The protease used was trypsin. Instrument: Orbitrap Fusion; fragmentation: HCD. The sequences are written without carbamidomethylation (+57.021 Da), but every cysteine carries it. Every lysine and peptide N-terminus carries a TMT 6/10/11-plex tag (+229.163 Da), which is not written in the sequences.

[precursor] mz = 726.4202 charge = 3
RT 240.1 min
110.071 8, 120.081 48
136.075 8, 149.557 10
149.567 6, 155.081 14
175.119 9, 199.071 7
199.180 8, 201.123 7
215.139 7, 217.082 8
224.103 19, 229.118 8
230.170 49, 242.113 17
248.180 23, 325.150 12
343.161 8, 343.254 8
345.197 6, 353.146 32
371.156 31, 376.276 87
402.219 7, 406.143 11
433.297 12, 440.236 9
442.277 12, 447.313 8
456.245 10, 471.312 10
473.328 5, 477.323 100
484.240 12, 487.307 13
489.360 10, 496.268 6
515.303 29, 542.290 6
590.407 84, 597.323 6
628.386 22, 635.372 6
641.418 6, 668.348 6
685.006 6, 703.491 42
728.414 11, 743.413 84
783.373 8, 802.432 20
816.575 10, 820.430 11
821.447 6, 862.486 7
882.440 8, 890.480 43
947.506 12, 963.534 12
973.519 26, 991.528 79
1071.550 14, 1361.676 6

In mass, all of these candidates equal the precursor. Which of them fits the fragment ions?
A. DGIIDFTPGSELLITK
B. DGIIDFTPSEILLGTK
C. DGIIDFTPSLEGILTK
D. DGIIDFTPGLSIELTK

A, which is DGIIDFTPGSELLITK.

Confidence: firm
Fragment assignments: y1 376.28; y2 477.32; y3 590.41; y4 703.49; y5 816.58; b1 345.20; b2 402.22; b3 515.30; b4 628.39; b5 743.41; b6 890.48; b7 991.53; b11 1361.68; b7-H2O 973.52; a3 487.31; a6 862.49; a7 963.53; int. PG 155.08; int. SE-H2O 199.07; int. ID-CO 201.12; int. IT 215.14; int. SE 217.08; int. PGS-H2O 224.10; int. ID 229.12; int. PGS 242.11; int. TPGS 343.16; int. PGSE 371.16; int. PGSEL 484.24; int. PGSELL 597.32; immonium F 120.08; tag ion 230.17
Probably mixed in: LQQELDDLLVDLDHQR/3 at m/z 727.06, with y1 175.12; y3 440.24; b2 471.31; y5 668.35; b4 728.41; y6 783.37; y7 882.44; b7 1071.55